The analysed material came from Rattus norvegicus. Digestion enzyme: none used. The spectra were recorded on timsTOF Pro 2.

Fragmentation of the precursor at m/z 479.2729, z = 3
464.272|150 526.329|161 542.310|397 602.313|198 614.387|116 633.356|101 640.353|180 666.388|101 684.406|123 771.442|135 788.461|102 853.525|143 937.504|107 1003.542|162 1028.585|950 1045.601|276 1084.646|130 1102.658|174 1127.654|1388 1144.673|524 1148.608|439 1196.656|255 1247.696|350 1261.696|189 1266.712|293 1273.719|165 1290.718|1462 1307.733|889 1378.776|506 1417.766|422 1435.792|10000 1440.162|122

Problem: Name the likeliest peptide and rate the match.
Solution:
1. GAYVTRSSAVRLR (0.99)

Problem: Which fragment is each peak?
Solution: precursor = 1435.792, y_11-17 = 1290.718, y_10-17 = 1127.654, y_9-17 = 1028.585, y_11 = 1307.733, y_10 = 1144.673, y_12 = 1378.776, b_11 = 1148.608, y_9 = 1045.601, b_12 = 1261.696, y_4-17 = 526.329, y_8-17(2+) = 464.272, y_7-17 = 771.442, y_6-17 = 684.406, y_5 = 614.387, y_7 = 788.461

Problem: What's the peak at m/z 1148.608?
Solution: At m/z 1148.608: b_11, corresponding to the first 11 residues (GAYVTRSSAVR), charge 1+.

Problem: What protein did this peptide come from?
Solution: Vimentin (Vim, P31000), residues 59 to 71.

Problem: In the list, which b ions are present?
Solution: b11 and b12.